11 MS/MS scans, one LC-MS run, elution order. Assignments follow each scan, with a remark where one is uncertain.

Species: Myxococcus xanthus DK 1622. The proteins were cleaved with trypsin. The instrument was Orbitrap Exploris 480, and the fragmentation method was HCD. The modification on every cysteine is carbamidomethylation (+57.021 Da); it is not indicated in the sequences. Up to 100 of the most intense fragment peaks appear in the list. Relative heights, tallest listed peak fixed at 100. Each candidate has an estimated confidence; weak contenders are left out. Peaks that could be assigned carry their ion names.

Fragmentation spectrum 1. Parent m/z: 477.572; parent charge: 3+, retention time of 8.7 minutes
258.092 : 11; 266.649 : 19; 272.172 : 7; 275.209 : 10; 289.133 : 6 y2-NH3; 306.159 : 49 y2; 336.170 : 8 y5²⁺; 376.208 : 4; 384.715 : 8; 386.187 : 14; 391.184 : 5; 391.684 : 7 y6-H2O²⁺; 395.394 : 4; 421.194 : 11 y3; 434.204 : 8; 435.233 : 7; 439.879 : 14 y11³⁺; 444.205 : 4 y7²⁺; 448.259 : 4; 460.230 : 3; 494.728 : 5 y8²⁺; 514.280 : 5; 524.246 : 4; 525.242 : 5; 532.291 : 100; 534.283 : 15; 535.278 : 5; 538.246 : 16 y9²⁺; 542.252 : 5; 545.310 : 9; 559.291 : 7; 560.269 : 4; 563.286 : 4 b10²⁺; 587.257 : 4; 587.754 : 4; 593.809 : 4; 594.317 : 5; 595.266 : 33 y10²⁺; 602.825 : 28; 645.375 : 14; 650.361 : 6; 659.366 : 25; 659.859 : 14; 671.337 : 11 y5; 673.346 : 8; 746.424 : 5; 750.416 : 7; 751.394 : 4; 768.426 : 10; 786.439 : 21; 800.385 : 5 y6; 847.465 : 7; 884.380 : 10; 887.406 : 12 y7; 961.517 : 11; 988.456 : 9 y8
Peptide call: LKNSTSEHIDMR
Reliability: 0.99
Modified residues: none; Share of listed intensity explained: 30%; Species: Myxococcus xanthus; Order not fixed by the main ion series: H8-I9, M11-R12
Looks chimeric with: IIDKNTTIPCKK/3 at m/z 477.61, with 275.209 is y2, 532.291 is y4, 645.375 is y5, 746.424 is y6, 786.439 is b7, 961.517 is y8

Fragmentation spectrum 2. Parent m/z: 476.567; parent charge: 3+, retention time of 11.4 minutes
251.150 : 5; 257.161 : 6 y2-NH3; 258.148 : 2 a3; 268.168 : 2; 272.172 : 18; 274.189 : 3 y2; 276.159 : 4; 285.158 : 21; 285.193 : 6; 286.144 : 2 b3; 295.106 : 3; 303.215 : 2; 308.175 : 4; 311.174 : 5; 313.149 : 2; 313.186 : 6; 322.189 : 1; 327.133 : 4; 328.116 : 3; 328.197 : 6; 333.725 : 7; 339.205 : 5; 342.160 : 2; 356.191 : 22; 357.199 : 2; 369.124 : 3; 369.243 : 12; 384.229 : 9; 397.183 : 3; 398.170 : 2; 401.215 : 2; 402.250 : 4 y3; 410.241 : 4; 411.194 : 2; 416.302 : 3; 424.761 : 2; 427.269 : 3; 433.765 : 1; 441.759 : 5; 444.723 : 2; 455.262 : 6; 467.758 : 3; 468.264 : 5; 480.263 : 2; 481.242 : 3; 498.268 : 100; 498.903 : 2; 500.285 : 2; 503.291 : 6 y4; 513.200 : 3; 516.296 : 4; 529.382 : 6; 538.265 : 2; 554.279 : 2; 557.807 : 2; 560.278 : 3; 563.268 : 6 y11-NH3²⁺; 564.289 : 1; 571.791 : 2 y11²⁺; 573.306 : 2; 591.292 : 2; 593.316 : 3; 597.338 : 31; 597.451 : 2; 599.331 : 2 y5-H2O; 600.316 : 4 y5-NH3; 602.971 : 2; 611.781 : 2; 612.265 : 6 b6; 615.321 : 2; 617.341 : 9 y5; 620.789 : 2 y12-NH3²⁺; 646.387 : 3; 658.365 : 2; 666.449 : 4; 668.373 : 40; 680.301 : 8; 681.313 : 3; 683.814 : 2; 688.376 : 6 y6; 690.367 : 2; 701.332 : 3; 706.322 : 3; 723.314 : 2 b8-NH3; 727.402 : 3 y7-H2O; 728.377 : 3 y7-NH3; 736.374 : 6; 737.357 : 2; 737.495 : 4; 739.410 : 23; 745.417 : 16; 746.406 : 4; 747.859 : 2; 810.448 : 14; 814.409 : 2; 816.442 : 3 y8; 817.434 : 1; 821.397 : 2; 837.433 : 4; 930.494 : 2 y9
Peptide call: AVDPDNAGANTQVR
Reliability: 0.90
Modified residues: none; Share of listed intensity explained: 12%; Species: Myxococcus xanthus; Order not fixed by the main ion series: A1-D3, P4-D5, A7-G8, V13-R14
Looks chimeric with: AAAAAVPPER/2 at m/z 476.76, with 285.158 is b4, 401.215 is y3, 455.262 is b6, 498.268 is y4, 597.338 is y5, 668.373 is y6, 810.448 is y8

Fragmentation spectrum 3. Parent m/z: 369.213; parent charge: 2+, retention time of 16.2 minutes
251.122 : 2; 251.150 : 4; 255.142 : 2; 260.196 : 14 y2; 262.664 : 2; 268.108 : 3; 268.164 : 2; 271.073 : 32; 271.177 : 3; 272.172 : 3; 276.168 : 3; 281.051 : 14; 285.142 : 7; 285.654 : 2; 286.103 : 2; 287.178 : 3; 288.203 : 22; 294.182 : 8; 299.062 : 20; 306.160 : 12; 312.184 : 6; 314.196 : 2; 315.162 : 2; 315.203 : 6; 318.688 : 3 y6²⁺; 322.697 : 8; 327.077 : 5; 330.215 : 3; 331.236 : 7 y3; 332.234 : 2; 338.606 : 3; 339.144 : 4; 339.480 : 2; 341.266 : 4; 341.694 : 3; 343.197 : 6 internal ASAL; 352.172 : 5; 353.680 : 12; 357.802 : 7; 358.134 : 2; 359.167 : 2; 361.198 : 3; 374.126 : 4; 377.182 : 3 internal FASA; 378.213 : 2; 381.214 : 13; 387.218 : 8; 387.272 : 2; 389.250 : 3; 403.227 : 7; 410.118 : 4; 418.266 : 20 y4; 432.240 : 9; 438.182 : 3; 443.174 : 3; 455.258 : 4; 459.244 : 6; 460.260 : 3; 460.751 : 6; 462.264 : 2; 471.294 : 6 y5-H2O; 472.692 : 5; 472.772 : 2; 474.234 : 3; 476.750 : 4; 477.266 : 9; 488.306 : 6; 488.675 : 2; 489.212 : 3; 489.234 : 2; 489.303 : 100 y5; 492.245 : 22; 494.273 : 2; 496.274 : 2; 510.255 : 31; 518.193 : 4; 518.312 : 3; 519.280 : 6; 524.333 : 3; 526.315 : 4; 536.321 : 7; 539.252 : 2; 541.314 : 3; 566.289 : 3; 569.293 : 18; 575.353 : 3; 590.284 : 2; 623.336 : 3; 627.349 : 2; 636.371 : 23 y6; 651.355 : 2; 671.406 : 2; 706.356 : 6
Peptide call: TFASALK
Reliability: 0.95
Modified residues: none; Share of listed intensity explained: 28%; Species: Myxococcus xanthus; Order not fixed by the main ion series: L6-K7

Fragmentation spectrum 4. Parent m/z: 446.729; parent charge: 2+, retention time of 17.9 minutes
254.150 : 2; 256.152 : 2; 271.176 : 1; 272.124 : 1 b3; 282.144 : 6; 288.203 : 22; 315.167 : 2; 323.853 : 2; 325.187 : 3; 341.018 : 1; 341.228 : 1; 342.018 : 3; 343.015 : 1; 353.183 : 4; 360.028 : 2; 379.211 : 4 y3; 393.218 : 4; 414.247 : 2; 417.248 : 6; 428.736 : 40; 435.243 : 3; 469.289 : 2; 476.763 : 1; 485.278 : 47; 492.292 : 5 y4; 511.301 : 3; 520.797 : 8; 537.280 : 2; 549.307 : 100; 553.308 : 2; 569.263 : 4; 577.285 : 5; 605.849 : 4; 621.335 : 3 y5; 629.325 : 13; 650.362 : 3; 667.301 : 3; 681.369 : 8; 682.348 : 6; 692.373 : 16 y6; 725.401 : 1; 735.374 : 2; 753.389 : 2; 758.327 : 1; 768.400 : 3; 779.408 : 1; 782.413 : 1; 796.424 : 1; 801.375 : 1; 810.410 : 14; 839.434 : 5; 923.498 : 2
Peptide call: AEAELGFR
Reliability: 0.65
Alternative assignments: AEAGEFLR - 0.20
Another sequence also explains some of the peaks.

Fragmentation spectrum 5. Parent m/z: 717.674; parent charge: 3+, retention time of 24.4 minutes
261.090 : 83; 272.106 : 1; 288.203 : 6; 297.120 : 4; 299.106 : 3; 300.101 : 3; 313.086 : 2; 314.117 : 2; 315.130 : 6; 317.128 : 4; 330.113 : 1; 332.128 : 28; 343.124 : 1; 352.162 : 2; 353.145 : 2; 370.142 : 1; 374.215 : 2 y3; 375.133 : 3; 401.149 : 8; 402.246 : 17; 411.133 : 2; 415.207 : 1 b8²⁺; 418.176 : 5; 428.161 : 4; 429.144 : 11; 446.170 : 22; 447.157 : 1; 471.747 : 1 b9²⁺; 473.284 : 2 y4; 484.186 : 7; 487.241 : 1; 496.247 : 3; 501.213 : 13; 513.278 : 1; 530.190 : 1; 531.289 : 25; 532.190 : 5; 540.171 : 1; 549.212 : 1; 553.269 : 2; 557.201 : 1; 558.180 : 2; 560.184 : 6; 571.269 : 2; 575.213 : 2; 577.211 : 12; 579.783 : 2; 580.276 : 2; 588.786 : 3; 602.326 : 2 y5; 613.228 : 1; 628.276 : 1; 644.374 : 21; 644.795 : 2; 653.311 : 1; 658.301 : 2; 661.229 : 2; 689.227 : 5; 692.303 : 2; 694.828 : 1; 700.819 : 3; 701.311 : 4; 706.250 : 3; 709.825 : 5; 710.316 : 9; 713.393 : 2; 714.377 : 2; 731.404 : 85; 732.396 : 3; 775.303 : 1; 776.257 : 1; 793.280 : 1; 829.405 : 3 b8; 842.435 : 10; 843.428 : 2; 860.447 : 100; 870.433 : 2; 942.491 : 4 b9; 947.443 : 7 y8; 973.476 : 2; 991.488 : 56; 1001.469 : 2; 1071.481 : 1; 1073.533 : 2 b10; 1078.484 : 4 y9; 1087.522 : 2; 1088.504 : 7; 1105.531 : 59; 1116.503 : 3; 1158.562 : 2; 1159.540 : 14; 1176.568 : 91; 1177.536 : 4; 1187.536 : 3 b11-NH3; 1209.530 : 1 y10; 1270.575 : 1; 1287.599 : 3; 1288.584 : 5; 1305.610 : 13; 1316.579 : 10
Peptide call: SQKLDADALMMSEEEVQAR
Reliability: 0.90
Modified residues: none; Share of listed intensity explained: 4%; Species: Myxococcus xanthus; Order not fixed by the main ion series: S1-A8, S12-E14, Q17-R19

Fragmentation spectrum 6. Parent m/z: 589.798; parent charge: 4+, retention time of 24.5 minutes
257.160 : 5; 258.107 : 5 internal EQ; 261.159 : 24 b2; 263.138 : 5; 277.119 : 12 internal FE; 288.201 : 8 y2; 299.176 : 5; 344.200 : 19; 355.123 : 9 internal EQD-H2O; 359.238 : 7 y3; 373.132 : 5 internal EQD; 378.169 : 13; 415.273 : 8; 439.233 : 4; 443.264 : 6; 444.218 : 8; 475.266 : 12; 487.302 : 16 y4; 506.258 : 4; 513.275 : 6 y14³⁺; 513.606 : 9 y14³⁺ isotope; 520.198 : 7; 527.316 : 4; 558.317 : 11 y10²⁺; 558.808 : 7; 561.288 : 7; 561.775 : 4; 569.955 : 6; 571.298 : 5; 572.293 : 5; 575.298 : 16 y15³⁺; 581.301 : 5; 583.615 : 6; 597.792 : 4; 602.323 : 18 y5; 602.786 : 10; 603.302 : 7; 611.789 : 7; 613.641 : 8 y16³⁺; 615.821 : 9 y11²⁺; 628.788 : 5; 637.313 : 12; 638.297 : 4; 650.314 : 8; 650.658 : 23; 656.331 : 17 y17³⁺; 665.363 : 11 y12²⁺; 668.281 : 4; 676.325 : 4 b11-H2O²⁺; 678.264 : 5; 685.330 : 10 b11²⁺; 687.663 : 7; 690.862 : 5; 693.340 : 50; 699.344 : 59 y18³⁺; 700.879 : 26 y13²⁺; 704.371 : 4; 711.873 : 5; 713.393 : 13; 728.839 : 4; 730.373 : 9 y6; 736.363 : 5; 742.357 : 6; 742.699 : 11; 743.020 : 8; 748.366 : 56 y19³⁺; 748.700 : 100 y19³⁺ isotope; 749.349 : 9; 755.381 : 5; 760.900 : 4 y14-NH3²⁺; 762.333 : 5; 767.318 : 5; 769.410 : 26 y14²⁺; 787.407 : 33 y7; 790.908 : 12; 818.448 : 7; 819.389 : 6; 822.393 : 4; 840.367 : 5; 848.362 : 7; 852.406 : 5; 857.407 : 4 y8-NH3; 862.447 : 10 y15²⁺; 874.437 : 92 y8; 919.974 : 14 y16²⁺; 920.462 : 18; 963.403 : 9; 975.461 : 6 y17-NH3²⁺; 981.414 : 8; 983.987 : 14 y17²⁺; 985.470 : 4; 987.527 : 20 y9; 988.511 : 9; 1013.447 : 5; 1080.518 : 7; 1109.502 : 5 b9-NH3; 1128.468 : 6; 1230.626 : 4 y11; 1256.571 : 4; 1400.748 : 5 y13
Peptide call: LFEQDWHAVDKISGQDQALR
Reliability: 0.99
Modified residues: none; Share of listed intensity explained: 58%; Species: Myxococcus xanthus; Order not fixed by the main ion series: L19-R20

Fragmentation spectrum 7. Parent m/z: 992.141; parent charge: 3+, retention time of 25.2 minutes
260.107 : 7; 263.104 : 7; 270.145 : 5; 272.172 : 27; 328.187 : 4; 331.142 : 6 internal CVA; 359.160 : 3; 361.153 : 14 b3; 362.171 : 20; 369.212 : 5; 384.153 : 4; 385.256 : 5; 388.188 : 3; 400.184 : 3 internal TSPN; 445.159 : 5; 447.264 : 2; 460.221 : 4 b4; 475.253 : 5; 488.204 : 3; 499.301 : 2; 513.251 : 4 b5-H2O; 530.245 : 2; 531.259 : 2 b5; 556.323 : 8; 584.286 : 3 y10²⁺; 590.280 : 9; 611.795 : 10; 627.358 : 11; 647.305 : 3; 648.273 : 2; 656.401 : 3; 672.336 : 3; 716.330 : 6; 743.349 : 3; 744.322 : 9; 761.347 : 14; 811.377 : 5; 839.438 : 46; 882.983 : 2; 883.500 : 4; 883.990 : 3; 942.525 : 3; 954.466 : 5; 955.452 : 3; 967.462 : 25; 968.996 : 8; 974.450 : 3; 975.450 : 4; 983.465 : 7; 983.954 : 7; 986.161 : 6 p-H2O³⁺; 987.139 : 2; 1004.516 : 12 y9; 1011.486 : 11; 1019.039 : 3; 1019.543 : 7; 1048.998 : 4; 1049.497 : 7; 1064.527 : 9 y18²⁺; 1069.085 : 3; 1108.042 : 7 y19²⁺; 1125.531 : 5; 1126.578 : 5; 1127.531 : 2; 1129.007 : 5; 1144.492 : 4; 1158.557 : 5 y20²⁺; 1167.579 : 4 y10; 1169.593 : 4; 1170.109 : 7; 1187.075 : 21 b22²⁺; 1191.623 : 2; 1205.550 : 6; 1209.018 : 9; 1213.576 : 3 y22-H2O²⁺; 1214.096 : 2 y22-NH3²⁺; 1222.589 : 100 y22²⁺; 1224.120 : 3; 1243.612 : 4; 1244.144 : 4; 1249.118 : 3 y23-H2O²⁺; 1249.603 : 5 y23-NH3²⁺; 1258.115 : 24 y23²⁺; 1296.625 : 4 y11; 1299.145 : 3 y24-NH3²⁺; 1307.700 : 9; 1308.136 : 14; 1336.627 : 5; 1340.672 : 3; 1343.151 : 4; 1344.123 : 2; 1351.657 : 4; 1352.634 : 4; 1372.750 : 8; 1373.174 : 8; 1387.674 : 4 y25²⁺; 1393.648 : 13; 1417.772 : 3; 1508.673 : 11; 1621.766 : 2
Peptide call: TVCVAAGTSPNVTYEKEYPGTFQLDAR
Reliability: 0.90
Modified residues: only the fixed ones; Share of listed intensity explained: 33%; Species: Myxococcus xanthus; Order not fixed by the main ion series: T1-V2, A6-G7, P10-K16, P19-F22, Q23-R27

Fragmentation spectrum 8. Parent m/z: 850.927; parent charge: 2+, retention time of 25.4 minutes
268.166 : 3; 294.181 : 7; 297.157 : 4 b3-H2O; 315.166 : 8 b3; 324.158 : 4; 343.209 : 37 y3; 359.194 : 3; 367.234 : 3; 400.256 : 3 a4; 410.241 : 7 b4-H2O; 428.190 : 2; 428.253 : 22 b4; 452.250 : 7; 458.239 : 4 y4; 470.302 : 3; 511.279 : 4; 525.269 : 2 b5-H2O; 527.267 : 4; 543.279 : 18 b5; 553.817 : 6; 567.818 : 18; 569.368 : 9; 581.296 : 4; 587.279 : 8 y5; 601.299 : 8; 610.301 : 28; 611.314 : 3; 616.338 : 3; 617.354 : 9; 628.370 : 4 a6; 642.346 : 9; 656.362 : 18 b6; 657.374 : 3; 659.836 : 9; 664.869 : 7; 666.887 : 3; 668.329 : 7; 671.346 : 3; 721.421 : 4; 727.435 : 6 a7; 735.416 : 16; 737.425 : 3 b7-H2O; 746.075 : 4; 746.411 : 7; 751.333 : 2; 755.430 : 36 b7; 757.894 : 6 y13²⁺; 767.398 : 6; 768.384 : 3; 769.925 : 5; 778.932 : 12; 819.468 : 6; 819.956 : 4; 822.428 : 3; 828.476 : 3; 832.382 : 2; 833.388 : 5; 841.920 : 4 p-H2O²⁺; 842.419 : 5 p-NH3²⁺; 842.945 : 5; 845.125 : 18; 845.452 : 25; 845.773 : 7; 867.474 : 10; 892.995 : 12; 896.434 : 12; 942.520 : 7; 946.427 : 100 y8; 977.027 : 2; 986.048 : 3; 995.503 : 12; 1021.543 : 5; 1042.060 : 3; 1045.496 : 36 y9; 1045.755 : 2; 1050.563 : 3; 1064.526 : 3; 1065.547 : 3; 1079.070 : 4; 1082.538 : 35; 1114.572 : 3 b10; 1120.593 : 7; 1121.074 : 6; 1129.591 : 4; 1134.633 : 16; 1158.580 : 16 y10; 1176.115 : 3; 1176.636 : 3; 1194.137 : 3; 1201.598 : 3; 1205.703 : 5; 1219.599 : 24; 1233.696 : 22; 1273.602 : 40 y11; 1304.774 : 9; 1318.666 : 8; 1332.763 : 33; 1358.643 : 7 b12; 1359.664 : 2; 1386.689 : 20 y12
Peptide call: GEKIDIVPFDEDPAR
Reliability: 0.99
Modified residues: none; Share of listed intensity explained: 42%; Species: Myxococcus xanthus; Order not fixed by the main ion series: G1-E2, P8-D10, P13-R15
Looks chimeric with: VTDAQRPVPGLVVHSVEVSEGTFK/3 at m/z 851.12, with 294.181 is y2, 452.250 is y4, 581.296 is y5, 668.329 is y6, 671.346 is b6, 767.398 is y7, 867.474 is b8, 896.434 is y8, 995.503 is y9, 1021.543 is b10, 1082.538 is y10, 1134.633 is b11, 1219.599 is y11, 1233.696 is b12, 1318.666 is y12, 1332.763 is b13

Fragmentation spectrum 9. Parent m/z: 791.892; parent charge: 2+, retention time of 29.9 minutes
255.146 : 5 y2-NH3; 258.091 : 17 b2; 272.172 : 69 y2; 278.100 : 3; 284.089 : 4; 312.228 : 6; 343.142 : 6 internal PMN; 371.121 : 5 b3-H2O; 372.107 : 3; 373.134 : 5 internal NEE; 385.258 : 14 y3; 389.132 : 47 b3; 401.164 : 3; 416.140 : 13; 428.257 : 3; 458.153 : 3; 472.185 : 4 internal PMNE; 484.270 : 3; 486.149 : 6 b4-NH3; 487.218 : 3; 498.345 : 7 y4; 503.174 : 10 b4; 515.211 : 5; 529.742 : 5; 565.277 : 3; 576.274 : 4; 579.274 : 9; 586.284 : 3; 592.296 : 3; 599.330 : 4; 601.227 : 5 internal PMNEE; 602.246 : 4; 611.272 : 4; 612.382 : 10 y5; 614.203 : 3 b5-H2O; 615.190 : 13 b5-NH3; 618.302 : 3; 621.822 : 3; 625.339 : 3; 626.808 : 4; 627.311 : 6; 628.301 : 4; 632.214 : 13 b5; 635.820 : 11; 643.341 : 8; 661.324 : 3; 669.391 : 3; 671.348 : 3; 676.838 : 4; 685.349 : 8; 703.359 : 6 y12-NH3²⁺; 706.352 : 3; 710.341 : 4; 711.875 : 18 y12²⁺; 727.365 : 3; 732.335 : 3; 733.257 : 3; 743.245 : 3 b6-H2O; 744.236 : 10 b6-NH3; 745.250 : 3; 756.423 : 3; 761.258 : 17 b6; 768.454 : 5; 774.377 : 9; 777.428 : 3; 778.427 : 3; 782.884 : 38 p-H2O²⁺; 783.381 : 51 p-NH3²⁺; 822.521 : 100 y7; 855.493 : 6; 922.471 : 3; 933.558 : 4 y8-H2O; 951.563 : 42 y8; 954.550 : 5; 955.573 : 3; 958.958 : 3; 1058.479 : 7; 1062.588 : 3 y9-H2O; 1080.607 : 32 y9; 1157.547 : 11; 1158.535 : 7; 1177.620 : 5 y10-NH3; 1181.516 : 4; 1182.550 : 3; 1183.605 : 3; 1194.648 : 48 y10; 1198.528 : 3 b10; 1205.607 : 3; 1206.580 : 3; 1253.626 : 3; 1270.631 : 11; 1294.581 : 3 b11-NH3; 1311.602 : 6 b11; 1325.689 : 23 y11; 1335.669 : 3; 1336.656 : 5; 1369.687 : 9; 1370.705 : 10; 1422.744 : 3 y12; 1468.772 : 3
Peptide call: CPMNEEPLNLIPR
Reliability: 0.99
Modified residues: only the fixed ones; Share of listed intensity explained: 69%; Species: Myxococcus xanthus; Order not fixed by the main ion series: P7-L8, P12-R13

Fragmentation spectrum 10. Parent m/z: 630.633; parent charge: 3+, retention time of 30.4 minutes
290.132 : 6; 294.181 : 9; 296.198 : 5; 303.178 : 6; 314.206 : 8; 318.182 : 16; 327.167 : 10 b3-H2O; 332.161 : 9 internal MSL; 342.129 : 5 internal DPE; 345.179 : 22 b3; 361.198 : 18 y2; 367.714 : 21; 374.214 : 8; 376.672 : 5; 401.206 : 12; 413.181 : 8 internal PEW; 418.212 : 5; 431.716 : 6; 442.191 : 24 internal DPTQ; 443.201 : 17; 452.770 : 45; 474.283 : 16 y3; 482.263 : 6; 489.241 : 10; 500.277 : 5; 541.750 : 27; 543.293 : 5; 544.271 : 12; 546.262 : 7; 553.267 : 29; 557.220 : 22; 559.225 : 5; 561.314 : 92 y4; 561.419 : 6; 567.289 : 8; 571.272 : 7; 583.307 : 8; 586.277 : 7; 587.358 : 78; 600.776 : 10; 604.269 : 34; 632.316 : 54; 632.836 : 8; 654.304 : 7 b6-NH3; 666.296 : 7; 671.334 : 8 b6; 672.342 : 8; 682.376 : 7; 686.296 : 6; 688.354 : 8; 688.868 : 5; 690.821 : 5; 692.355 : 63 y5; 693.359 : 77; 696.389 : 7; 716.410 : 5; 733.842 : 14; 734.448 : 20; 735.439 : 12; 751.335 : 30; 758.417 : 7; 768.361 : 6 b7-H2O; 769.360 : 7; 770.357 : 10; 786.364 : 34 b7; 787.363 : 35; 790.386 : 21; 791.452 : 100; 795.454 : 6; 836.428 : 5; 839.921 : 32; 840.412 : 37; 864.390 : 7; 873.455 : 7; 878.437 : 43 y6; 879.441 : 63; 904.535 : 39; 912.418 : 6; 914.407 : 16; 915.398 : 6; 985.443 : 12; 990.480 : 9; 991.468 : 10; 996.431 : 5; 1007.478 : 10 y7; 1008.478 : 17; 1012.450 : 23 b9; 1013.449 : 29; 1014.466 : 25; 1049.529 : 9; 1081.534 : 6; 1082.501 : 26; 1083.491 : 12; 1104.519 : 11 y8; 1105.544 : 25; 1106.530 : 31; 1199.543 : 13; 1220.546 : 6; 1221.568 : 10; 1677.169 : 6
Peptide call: TKDPTQDPEWMSLWR
Reliability: 0.99
Modified residues: none; Share of listed intensity explained: 23%; Species: Myxococcus xanthus; Order not fixed by the main ion series: T1-D3, P4-Q6, W14-R15

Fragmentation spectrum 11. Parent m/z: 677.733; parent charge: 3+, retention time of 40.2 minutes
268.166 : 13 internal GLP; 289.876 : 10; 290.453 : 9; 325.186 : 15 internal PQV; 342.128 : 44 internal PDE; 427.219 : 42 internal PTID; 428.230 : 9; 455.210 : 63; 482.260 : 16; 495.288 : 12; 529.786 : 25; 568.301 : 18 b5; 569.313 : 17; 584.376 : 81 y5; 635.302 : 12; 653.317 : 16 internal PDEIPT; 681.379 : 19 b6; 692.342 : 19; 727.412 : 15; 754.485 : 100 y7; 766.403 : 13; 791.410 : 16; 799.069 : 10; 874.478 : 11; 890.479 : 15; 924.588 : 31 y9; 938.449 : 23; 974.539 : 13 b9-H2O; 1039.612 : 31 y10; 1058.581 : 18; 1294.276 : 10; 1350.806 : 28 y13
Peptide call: IIPDEIPTIDGLGLPQVLK
Reliability: 0.90
Modified residues: none; Share of listed intensity explained: 58%; Order not fixed by the main ion series: I1-E5, P7-I9, G11-L12, G13-L14, P15-K19